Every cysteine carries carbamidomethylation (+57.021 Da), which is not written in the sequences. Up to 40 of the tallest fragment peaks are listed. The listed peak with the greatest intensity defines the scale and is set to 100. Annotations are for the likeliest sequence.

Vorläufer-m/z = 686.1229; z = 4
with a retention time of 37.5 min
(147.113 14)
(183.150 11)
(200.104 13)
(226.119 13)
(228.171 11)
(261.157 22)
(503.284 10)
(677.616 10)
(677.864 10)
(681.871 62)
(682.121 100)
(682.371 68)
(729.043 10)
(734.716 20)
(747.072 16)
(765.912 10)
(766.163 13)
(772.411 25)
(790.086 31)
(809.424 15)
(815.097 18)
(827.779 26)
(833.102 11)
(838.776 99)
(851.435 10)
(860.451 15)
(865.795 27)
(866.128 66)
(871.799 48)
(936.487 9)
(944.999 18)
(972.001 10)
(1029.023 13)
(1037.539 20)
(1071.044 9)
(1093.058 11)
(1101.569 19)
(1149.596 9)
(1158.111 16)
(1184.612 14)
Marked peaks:
147.113: y1+ +K
261.157: y2+ +N
503.284: y4+ +EI
944.999: y16++
1037.539: y18++ +NA
1101.569: y19++ +Q
734.716: y19+++
1158.111: y20++ +I
772.411: y20+++
815.097: y21+++ +Q
838.776: y22+++ +A
871.799: y23+++ +V
228.171: b2+ +KV
747.072: b20+++
790.086: b21+++ +E
827.779: b22+++ +I
865.795: b23+++ +N
851.435: y14-NH3++
936.487: y16-NH3++
972.001: y17-NH3++
1029.023: y18-NH3++
1093.058: y19-NH3++
1149.596: y20-NH3++
681.871: prec-NH3++++
200.104: internal-AQ
682.121: prec-NH3++++ isotope
682.371: prec-NH3++++ 2nd isotope
866.128: b23+++ isotope
Sequence: KVAQIQNAGLGEFRIRDLNDEINK
How sure: 90%
PTMs: none | Formula: C118H197N37O38 | Explained intensity: 85% | Cleavages seen: 11 of 23 | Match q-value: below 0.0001 | Measured neutral mass: 2740.462 Da | Stretches of unproven order: N7-A8, G9-D20

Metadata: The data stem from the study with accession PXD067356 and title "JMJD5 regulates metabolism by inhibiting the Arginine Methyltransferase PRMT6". The study's record names Homo sapiens and Mus musculus. Sample details: genotype: JMJD5 wild type. The sample was digested using trypsin. The fragmentation method was HCD, and the measurements were made on Orbitrap Fusion Lumos.